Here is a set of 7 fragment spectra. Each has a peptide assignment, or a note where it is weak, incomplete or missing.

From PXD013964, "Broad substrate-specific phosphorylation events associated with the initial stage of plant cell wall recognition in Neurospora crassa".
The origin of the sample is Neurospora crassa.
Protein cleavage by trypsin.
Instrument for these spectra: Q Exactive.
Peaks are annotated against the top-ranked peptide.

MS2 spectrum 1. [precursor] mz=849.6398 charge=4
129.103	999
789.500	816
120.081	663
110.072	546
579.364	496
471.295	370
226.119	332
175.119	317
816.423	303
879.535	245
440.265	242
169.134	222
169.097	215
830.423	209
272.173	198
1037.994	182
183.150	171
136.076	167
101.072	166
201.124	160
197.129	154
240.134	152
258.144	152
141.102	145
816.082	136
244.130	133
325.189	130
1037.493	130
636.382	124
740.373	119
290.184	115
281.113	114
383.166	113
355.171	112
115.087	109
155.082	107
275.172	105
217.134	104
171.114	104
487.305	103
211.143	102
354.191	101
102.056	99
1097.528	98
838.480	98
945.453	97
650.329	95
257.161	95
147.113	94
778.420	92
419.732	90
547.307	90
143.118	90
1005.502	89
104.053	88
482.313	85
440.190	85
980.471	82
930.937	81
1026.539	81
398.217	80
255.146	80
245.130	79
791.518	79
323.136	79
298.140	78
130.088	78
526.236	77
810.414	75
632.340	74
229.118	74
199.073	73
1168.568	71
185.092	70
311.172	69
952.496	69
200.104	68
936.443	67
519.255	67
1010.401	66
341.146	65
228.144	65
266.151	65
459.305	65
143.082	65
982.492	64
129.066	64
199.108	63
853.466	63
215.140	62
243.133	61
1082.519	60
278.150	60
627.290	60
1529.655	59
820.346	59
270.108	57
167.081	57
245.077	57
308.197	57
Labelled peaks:
147.11: y_1+ +K
275.17: y_2+ +Q
471.30: y_4+ +PV
879.54: y_8+
440.27: y_8++
810.41: y_16++
383.17: b_4+
440.19: b_5+ +G
650.33: b_7+ +PL
778.42: b_8+ +K
129.10: y_1-H2O+
130.09: y_1-NH3+
257.16: y_2-H2O+
258.14: y_2-NH3+
936.44: y_19-NH3++
355.17: a_4+
101.07: Imm-Q
102.06: Imm-E
110.07: Imm-H
Possible identities:
#1 SSAHGPLKSESEDT(+79.97)PGDATGHASSEPPTLPVQK selected as M+1 (prob. 35%)
#2 SSAHGPLKS(+79.97)ESEDTPGDATGHASSEPPTLPVQK selected as M+1 (prob. 15%)
#3 SSAHGPLKSESEDTPGDATGHAS(+79.97)SEPPTLPVQK selected as M+1 (prob. 10%)
#4 SSAHGPLKSES(+79.97)EDTPGDATGHASSEPPTLPVQK selected as M+1 (prob. 10%)
Localization is not certain.

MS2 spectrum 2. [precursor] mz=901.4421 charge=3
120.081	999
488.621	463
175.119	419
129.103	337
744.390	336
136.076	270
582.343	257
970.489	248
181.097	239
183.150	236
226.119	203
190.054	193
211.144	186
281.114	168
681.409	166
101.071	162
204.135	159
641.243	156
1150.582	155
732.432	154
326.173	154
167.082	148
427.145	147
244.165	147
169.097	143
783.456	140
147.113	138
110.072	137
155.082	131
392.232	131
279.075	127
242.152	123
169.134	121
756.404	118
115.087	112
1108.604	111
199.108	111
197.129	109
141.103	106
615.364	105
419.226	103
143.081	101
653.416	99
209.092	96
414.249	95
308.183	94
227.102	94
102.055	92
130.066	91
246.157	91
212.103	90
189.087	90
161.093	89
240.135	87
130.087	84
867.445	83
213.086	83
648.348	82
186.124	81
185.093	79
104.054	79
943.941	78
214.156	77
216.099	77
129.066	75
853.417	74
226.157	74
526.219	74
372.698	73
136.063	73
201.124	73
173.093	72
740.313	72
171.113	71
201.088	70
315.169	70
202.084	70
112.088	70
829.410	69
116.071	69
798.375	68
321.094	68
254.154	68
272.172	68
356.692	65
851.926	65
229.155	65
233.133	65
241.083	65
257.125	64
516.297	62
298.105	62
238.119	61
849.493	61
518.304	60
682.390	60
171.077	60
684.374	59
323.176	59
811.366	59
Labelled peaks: no assignments
Possible identities: none found

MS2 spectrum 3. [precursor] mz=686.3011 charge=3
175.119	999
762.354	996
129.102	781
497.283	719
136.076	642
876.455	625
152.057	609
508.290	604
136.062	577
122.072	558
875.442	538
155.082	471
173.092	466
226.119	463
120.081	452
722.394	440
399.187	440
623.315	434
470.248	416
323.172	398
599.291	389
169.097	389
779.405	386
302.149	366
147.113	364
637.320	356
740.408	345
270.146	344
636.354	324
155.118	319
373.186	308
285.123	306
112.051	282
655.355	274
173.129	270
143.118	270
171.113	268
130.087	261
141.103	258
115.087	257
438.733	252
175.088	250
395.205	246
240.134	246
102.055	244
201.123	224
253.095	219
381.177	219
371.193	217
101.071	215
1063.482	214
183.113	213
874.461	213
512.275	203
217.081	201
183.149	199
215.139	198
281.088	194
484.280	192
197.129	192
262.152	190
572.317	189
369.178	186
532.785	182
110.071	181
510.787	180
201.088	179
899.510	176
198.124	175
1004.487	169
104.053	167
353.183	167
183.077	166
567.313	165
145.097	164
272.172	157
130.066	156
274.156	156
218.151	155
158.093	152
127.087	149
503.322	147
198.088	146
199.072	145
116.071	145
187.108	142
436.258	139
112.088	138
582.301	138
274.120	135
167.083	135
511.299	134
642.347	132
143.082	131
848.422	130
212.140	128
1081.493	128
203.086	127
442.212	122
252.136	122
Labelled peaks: no assignments
Possible identities: no reliable match

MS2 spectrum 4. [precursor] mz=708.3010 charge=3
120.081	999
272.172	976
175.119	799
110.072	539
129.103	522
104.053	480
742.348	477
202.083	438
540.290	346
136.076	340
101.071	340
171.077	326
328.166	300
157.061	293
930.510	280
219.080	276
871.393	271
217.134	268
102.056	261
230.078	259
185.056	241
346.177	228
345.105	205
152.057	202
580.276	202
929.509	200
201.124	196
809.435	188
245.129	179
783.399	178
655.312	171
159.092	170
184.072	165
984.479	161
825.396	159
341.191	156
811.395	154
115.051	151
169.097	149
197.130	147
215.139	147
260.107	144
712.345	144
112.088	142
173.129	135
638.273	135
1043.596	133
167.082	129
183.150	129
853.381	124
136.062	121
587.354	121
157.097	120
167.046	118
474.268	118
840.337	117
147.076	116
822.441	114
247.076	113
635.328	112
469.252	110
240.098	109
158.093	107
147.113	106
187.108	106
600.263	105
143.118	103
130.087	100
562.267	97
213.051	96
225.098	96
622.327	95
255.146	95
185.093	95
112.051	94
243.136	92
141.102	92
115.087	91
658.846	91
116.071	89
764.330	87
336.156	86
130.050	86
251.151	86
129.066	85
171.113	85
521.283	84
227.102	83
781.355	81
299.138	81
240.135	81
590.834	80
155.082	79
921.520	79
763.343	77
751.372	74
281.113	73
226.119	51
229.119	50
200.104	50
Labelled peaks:
175.12: y_1+ +R
272.17: y_2+ +P
638.27: y_5+ +AQS(+79.97)
840.34: y_7+ +SD
202.08: b_2+ +SN
299.14: b_3+ +P
781.36: b_7+
158.09: y_1-NH3+
255.15: y_2-NH3+
341.19: y_3-H3PO4+
469.25: y_4-H3PO4+
540.29: y_5-H3PO4+
655.31: y_6-H3PO4+
328.17: y_6-H3PO4++
742.35: y_7-H3PO4+
871.39: y_8-H3PO4+
984.48: y_9-H3PO4+
184.07: b_2-H2O+
185.06: b_2-NH3+
763.34: b_7-H2O+
764.33: b_7-NH3+
336.16: internal TYA
346.18: internal PFT
580.28: internal PFTYA
101.07: Imm-Q
102.06: Imm-E
104.05: Imm-M
112.09: Imm-R-NH3
120.08: Imm-F
136.08: Imm-Y
Possible identities:
#1 SNPFTYAMQLESDAQS(+79.97)PR selected as M+1 (prob. 90%)
#2 SNPFTYAMQ(+0.98)LESDAQS(+79.97)PR (prob. 5%)
The 1 Da shift has two readings: isotope or deamidation.
Mods: phosphorylation on S16
Calculated mass: 2120.8874 Da
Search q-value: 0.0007

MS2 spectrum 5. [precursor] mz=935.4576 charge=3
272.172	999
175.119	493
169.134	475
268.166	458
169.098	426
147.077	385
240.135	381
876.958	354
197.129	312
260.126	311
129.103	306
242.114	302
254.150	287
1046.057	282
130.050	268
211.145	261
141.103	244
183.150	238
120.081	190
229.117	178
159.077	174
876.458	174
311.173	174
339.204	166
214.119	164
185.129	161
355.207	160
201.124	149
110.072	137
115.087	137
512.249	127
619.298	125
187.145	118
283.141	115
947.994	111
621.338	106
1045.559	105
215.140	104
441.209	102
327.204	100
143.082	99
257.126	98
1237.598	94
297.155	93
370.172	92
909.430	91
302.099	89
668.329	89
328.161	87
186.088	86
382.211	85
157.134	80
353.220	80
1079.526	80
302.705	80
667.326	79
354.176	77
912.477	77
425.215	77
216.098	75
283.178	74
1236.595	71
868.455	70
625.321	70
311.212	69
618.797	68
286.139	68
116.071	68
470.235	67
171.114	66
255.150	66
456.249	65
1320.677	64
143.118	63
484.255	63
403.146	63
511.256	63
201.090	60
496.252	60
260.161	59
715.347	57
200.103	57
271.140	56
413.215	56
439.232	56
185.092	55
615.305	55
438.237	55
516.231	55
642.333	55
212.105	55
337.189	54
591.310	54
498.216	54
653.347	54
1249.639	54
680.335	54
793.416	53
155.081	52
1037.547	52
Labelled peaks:
175.12: y_1+ +R
272.17: y_2+ +P
159.08: b_2+ +TG
260.13: b_3+ +T
255.15: y_2-NH3+
355.21: y_3-H3PO4+
470.24: y_4-H3PO4+
715.35: y_7-H3PO4+
909.43: y_9-H3PO4+
1079.53: y_11-H3PO4+
1249.64: y_13-H3PO4+
625.32: y_13-H3PO4++
1320.68: y_14-H3PO4+
242.11: b_3-H2O+
456.25: b_5-H2O+
286.14: internal VEG
302.10: internal GED
403.15: internal TGED
110.07: Imm-H
Possible identities:
#1 TGTLTGEDLVVEGIAGLGLGHSGTDT(+79.97)PR selected as M+1 (prob. 25%)

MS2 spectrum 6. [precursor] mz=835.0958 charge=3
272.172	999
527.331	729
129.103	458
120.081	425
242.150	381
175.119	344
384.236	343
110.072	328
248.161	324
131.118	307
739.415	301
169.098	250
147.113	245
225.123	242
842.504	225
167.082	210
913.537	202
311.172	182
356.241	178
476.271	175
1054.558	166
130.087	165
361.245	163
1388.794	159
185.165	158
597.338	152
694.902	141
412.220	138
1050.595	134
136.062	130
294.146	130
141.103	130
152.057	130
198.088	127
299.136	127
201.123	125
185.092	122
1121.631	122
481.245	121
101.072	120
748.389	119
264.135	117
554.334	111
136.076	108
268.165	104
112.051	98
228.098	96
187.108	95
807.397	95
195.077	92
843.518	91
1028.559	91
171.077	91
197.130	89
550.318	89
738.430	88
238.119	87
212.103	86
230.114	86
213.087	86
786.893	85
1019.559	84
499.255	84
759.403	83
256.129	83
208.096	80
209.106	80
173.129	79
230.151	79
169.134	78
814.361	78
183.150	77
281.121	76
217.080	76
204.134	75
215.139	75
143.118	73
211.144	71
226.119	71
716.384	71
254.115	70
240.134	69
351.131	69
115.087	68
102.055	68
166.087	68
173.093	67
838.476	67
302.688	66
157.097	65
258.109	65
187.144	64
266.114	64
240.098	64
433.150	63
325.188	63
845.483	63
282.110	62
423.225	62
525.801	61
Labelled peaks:
147.11: y_1+ +K
248.16: y_2+ +T
361.25: y_3+ +I
476.27: y_4+ +D
842.50: y_8+
913.54: y_9+ +A
1050.60: y_10+ +H
525.80: y_10++
1121.63: y_11+ +A
1388.79: y_14+ +PAV
694.90: y_14++
845.48: y_17++ +TLS
242.15: b_2+ +IQ
129.10: y_1-H2O+
130.09: y_1-NH3+
230.15: y_2-H2O+
384.24: y_7-H2O++
225.12: b_2-NH3+
311.17: b_3-H3PO4+
412.22: b_4-H3PO4+
499.26: b_5-H3PO4+
212.10: internal GAT-H2O
226.12: internal AGP
230.11: internal GAT
238.12: internal SPA-H2O
256.13: internal SPA
268.17: internal PAV
325.19: internal AGPV
101.07: Imm-Q
110.07: Imm-H
Possible identities:
#1 IQS(+79.97)TSSGATLSPAVAHAGPVIDITK selected as M+2 (prob. 25%)
#2 IQSTSS(+79.97)GATLSPAVAHAGPVIDITK selected as M+2 (prob. 20%)
#3 IQSTSSGATLS(+79.97)PAVAHAGPVIDITK selected as M+2 (prob. 20%)
#4 IQSTS(+79.97)SGATLSPAVAHAGPVIDITK selected as M+2 (prob. 15%)
Localization is not certain.

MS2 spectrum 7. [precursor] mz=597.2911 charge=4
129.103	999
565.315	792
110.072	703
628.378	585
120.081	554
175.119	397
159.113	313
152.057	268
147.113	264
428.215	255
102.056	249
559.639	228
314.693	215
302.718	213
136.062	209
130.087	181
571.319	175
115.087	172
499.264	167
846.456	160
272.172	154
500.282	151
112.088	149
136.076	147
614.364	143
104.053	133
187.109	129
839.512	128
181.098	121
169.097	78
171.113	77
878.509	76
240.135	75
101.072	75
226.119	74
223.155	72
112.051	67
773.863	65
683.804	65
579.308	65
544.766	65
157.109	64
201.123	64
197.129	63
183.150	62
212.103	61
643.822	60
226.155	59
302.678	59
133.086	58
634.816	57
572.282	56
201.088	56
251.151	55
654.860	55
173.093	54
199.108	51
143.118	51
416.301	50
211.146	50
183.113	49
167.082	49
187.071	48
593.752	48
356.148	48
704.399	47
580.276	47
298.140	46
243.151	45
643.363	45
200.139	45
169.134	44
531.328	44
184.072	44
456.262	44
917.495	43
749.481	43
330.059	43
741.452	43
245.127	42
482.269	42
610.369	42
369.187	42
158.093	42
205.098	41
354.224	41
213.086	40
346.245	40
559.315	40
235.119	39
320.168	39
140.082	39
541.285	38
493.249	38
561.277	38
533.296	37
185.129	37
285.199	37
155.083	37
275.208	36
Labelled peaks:
147.11: y_1+ +K
416.30: y_3+ +RL
531.33: y_4+ +D
628.38: y_5+ +P
314.69: y_5++
741.45: y_6+ +L
456.26: b_4+
593.75: b_10++
129.10: y_1-H2O+
130.09: y_1-NH3+
200.14: y_3-NH3++
610.37: y_5-H2O+
320.17: b_6-H2O++
544.77: b_10-H3PO4++
643.82: b_12-H3PO4++
683.80: b_12-H2O++
773.86: b_14-H3PO4++
369.19: internal PDR
482.27: internal LPDR
101.07: Imm-Q
102.06: Imm-E
104.05: Imm-M
110.07: Imm-H
112.09: Imm-R-NH3
Possible identities:
#1 LRADSNQPHS(+79.97)PTMELPDRLK selected as M+1 (prob. 55%)
#2 LRADS(+79.97)NQPHSPTMELPDRLK selected as M+1 (prob. 35%)
Localization is not certain.